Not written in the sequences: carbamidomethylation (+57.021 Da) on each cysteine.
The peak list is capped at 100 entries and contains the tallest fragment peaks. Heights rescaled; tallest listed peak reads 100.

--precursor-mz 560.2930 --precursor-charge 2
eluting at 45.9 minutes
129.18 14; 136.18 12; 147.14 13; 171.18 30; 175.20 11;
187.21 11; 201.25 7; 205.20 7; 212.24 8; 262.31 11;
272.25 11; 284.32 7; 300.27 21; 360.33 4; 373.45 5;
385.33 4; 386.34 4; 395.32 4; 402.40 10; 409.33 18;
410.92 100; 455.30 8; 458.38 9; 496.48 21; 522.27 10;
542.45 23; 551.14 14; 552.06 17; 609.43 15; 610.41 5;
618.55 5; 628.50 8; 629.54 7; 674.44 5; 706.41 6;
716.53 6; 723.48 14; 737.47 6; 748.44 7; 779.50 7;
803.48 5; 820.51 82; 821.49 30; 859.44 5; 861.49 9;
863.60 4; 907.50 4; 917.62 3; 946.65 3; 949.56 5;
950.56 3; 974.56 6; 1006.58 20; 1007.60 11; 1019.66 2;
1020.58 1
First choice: LGEPNSLFSR
Confidence: secure
Modified residues: none; Elemental formula: C49H78N14O16; Theoretical neutral mass: 1118.5720 Da; Precursor mass error: -0.5 ppm; Share of listed intensity explained: 59%; Bonds covered: 9 of 9; Precursor neutral mass: 1118.571 Da; Order not fixed by the main ion series: none
Peak annotations:
171.18	b2
175.20	y1
262.31	y2
272.25	a3
300.27	b3
409.33	y3
410.92	y7++
522.27	y4
609.43	y5
610.41	y5 isotope
706.41	y6-NH3
723.48	y6
803.48	y7-NH3
820.51	y7
821.49	y7 isotope
917.62	a9
949.56	y8
950.56	y8 isotope
1006.58	y9
1007.60	y9 isotope

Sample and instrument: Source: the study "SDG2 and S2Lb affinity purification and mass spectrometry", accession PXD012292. Source organism: Arabidopsis thaliana. Enzyme: trypsin. Mass spectrometer: Orbitrap Fusion. Fragment masses are of low resolution, good to about 0.5 m/z.